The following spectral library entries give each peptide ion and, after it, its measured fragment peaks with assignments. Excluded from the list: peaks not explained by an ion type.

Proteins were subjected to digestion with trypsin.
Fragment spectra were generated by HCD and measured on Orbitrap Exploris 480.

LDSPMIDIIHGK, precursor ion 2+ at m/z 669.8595
104.053 ... 10 [immonium M]
110.072 ... 9 [immonium H]
129.102 ... 9 [y(1)-H2O+]
157.098 ... 7 [SP-CO internal]
185.093 ... 9 [SP internal]
201.124 ... 15 [a(2)+]
204.135 ... 18 [y(2)+]
229.121 ... 41 [b(2)+]
316.151 ... 12 [b(3)+]
341.194 ... 34 [y(3)+]
454.280 ... 15 [y(4)+]
457.212 ... 9 [PMID internal]
512.287 ... 100 [y(9)++]
544.242 ... 12 [b(5)+]
546.799 ... 26 [y(10)-H2O++]
555.803 ... 50 [y(10)++]
567.362 ... 10 [y(5)+]
682.388 ... 60 [y(6)+]
795.475 ... 52 [y(7)+]
926.515 ... 40 [y(8)+]
1023.567 ... 49 [y(9)+]
1110.600 ... 22 [y(10)+]
1225.626 ... 14 [y(11)+]
Confidence: very high, 99%